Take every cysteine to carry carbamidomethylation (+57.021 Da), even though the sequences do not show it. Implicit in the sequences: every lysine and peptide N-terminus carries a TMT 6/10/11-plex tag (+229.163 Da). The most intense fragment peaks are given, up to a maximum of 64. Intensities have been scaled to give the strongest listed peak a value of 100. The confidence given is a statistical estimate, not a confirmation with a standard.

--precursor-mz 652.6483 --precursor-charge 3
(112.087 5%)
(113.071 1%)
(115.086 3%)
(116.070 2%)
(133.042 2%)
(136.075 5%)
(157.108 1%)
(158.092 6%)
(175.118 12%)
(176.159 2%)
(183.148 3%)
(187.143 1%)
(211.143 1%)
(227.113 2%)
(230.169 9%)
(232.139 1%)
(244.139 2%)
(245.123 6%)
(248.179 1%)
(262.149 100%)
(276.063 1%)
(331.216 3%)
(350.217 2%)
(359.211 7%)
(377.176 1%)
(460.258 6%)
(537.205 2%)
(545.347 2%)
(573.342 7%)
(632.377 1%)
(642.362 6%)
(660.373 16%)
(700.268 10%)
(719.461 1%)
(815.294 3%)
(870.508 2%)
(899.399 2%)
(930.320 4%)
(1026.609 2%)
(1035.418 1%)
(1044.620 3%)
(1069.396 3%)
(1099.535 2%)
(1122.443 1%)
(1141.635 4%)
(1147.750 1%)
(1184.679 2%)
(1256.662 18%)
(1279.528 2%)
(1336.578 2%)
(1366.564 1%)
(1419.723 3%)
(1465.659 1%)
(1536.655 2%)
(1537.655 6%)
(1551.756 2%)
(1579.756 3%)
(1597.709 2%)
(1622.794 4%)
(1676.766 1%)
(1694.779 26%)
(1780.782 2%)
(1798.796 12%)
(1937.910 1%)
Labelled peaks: 175.118 y1 +R, 262.149 y2 +S, 377.176 y3 +D, 537.205 y4 +C, 700.268 y5 +Y, 815.294 y6 +D, 930.320 y7 +D, 1597.709 y13, 359.211 b1 +E, 460.258 b2 +T, 573.342 b3 +L, 660.373 b4 +S, 870.508 b6 +PI, 1026.609 b7 +R, 1141.635 b8 +D, 1256.662 b9 +D, 1419.723 b10 +Y, 1579.756 b11 +C, 1694.779 b12 +D, 157.108 y1-H2O, 158.092 y1-NH3, 244.139 y2-H2O, 245.123 y2-NH3, 1069.396 y8-NH3, 1279.528 y10-NH3, 1366.564 y11-NH3, 642.362 b4-H2O, 1676.766 b12-H2O, 331.216 a1, 545.347 a3, 632.377 a4, 1551.756 a11, 183.148 PI-CO internal, 211.143 PI internal, 276.063 CD internal, 112.087 imm(R-NH3), 133.042 imm(C(cam)), 136.075 imm(Y), 230.169 whole tag
Top candidate: ETLSPIRDDYCDSR 99%
Mods: only the fixed ones
Explained intensity: 83%
Protein: PLAC domain-containing protein (NEMVEDRAFT_v1g99266, A7RZX8)
Organism: Nematostella vectensis
Precursor neutral mass: 1954.923 Da
Order not shown by the fragments: P5-I6

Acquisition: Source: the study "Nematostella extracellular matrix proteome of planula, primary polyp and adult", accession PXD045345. Sample organism: Nematostella vectensis. Sample conditions: material: decellularized mesoglea (extracellular matrix). The protease used was trypsin. Tandem mass spectra were obtained on Q Exactive.